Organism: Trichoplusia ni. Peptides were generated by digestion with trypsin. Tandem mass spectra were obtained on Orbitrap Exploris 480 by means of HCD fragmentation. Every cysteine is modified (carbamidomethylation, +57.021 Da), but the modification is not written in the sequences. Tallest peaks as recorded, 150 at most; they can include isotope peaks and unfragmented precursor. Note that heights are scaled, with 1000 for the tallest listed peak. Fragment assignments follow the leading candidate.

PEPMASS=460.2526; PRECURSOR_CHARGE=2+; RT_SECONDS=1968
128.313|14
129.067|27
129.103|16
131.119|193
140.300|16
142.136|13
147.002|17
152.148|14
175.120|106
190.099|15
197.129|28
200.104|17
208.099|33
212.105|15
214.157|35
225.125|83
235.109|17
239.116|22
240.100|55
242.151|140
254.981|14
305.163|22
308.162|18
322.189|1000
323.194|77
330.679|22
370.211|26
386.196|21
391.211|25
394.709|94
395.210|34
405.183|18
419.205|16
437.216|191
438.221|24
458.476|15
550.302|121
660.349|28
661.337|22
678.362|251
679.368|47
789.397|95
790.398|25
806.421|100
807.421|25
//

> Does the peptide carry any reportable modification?
Yes, it carries deamidation on N5.

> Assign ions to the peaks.
175.120 y1, 214.157 a2, 225.125 b2-17, 242.151 b2, 305.163 y2-17, 322.189 y2, 323.194 y2 13C, 370.211 b3, 419.205 y3-18, 437.216 y3, 438.221 y3 13C, 550.302 y4, 661.337 y5-17, 678.362 y5, 679.368 y5 13C, 789.397 y6-17, 790.398 y6-17 13C, 806.421 y6, 807.421 y6 13C

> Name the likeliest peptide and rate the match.
IQQLN[+0.9840]FR
Confidence: 99%

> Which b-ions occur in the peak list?
b2 and b3.

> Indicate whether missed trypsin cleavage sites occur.
None.